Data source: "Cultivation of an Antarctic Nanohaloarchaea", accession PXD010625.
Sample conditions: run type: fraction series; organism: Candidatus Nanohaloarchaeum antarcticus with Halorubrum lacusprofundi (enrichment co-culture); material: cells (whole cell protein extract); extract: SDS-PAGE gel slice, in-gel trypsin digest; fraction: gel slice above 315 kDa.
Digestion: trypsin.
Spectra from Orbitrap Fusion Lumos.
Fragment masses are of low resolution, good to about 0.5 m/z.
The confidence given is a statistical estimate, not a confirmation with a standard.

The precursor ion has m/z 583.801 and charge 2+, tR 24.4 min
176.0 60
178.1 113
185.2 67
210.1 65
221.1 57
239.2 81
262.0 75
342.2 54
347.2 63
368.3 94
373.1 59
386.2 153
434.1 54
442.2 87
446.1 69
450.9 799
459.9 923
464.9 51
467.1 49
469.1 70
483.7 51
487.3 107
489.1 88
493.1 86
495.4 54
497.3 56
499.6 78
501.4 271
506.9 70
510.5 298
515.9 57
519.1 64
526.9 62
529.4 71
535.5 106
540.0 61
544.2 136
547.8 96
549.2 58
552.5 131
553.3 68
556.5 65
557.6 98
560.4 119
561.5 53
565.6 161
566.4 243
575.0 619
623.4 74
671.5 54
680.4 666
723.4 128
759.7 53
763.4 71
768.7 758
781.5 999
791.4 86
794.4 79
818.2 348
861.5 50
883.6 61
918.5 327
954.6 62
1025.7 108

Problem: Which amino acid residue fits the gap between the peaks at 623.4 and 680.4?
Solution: Taking the difference yields 57.0, in agreement with glycine (G), residue mass 57.0.

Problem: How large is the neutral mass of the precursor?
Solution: The neutral mass is 1165.587 Da, from (m/z − 1.00728) × 2.

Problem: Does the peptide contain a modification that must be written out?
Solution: No modifications to list.

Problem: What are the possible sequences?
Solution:
1. FTHTGATYLR	very high

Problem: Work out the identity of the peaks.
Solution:
221.1  a2
368.3  b3-H2O
386.2  b3
450.9  y8-H2O^2
459.9  y8^2
487.3  b4
501.4  y9-H2O^2
510.5  y9^2
544.2  b5
552.5  y4
575.0  precursor-H2O^2
623.4  y5
680.4  y6
763.4  y7-H2O
781.5  y7
861.5  b8-H2O
918.5  y8

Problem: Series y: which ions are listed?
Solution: y4, y5, y6, y7, y8 and y9.